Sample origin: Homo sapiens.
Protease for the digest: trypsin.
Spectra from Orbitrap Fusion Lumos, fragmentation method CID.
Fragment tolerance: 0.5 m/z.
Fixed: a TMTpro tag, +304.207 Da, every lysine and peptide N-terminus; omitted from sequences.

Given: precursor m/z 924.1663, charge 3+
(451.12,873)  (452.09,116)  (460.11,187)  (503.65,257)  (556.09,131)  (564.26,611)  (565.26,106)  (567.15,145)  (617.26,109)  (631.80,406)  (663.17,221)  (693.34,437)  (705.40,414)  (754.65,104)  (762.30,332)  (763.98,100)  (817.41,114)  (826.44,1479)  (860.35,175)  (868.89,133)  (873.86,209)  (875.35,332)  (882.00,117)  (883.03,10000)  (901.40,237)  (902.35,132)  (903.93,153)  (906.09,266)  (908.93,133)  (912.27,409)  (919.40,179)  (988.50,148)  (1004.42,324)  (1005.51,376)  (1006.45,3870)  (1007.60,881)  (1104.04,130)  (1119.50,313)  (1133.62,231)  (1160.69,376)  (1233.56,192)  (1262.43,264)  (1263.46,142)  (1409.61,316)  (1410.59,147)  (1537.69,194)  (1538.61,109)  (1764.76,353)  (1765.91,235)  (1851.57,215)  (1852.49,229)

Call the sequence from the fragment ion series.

Precursor m/z 924.1663 at 3+ works out to 2769.477 Da neutral mass.

The y ions, taken from the C-terminus, build up from water plus a proton (19.018):
y1 451.12: +432.10 = K(+304.21)
y3 693.34: +242.22 = possibly E + L/I, or N + Q
y5 919.40: +226.06 = possibly E + P, or L/I + L/I
y6 1006.45: +87.05 = S
y7 1119.50: +113.05 = L/I
y8 1233.56: +114.06 = N
Difference between MH+ and the last y ion: 1536.92 = a stretch that the mass alone does not identify

b series, read from the N-terminus, beginning at a proton (1.007):
b(n) 663.17: +662.16 = a stretch that the mass alone does not identify
b(n) 762.30: +99.13 = V
b(n) 875.35: +113.05 = L/I
b(n) 1004.42: +129.07 = E
b(n) 1133.62: +129.20 = E
b(n) 1262.43: +128.81 = E
b(n) 1409.61: +147.18 = F
b(n) 1537.69: +128.08 = Q
b(n) 1764.76: +227.07 = possibly A + R, or L/I + N, or Q + V

Combined: [662.16]VLEEEFQNLS[226.06][242.22]K. These steps give only the mass of each gap. Read L as L or I.

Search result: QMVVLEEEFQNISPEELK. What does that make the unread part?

662.16 = (tmtpro)-QMV (calculated 662.375)
226.06 = PE (calculated 226.095)
242.22 = EL (calculated 242.127)
The peptide's calculated mass is 2769.476 Da.

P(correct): 99%
Peak identities: y1 at 451.12, y1 M+1 at 452.09, y6^2 at 503.65, b8^2 at 631.80, b3 at 663.17, y3 at 693.34, b9^2 at 705.40, b4 at 762.30, b11^2 at 826.44, b12-H2O^2 at 873.86, b5 at 875.35, b12^2 at 883.03, y5-H2O at 901.40, y5-H2O M+1 at 902.35, y5 at 919.40, b6 at 1004.42, y6 at 1006.45, y6 M+1 at 1007.60, y7 at 1119.50, b7 at 1133.62, y8 at 1233.56, b8 at 1262.43, b8 M+1 at 1263.46, b9 at 1409.61, b9 M+1 at 1410.59, b10 at 1537.69, b10 M+1 at 1538.61, b12 at 1764.76, b12 M+1 at 1765.91